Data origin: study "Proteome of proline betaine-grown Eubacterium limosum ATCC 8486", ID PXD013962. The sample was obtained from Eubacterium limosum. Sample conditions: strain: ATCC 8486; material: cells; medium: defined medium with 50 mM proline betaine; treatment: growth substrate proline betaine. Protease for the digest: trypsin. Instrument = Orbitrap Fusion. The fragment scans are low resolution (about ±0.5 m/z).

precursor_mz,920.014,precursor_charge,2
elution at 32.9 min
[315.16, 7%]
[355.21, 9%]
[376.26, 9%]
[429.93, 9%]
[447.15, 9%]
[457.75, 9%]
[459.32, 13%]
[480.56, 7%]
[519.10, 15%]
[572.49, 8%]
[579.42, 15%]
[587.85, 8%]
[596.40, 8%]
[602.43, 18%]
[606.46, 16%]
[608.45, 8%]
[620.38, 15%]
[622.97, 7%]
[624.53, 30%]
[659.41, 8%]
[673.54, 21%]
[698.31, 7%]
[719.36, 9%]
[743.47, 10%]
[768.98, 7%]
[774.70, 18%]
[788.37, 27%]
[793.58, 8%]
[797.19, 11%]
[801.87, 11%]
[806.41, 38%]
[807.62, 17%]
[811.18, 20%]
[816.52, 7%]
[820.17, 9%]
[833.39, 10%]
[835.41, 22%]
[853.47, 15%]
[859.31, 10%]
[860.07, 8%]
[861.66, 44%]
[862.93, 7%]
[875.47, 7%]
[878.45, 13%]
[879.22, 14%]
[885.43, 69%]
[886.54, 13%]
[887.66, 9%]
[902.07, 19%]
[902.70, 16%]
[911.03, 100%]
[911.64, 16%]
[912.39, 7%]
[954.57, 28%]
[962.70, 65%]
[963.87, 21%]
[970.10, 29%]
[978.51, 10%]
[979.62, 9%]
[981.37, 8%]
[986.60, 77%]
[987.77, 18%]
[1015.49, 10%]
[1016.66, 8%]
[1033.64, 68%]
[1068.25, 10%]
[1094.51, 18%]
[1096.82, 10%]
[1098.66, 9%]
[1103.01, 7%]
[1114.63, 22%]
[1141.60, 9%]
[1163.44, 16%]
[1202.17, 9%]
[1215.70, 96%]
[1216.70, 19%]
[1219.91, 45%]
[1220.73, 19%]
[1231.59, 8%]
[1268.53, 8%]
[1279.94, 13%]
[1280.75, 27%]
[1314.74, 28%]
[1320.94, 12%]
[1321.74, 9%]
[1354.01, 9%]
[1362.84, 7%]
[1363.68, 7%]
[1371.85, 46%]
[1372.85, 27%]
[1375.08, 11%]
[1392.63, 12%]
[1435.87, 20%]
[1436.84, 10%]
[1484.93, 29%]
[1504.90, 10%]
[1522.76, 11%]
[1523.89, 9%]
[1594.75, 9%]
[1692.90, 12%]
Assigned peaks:
  447.15 y4
  659.41 y6 +VL
  788.37 y7 +E
  885.43 y8 +P
  986.60 y9 +T
  1114.63 y10 +Q
  1215.70 y11 +T
  608.45 y11++
  1314.74 y12 +V
  1371.85 y13 +G
  1484.93 y14 +L
  355.21 b4
  624.53 b7 +LGV
  853.47 b9 +TQ
  954.57 b10 +T
  1279.94 b13 +PEV
  1692.90 b17
  315.16 y3-NH3
  875.47 y17-H2O++
  606.46 b7-H2O
  1033.64 b11-H2O
  596.40 a7
  911.03 precursor-H2O++
  886.54 y8 isotope
  987.77 y9 isotope
  1216.70 y11 isotope
  1372.85 y13 isotope
Call: ALGLLGVTQTPEVLDNAK
Estimated confidence: 0.99
Mods: none; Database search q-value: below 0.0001; Stretches of unproven order: A1-L4, D15-A17